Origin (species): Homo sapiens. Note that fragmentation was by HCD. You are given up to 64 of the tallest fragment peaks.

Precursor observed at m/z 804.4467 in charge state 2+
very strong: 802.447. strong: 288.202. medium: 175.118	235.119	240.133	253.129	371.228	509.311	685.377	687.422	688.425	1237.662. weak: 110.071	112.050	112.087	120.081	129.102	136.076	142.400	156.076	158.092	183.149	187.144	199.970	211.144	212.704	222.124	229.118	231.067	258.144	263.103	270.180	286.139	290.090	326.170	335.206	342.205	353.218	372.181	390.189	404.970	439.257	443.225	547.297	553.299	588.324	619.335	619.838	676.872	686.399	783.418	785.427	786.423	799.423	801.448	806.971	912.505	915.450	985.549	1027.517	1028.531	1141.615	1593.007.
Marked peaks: y1 156.076, y2 253.129, y3 390.189, y5 588.324, y6 685.377, y7 799.423, y8 912.505, y9 1027.517, y11 1237.662, y11(2+) 619.335, b2 258.144, b3 371.228, y2-18 235.119, b2-18 240.133, b3-18 353.218, internal-PLD 326.170, internal-LPLD 439.257, internal-PLDIN 553.299, imm. H 110.071, y11(2+) iso1 619.838
ID: EKLPLDINPVVHPH - 0.99
Mods: none
Theoretical neutral mass: 1606.8831 Da
Precursor mass error: -2.7 ppm
Bonds covered: 10 of 13
Protein: Tubulin--tyrosine ligase-like protein 12 (TTLL12, Q14166)
Neutral mass: 1606.879 Da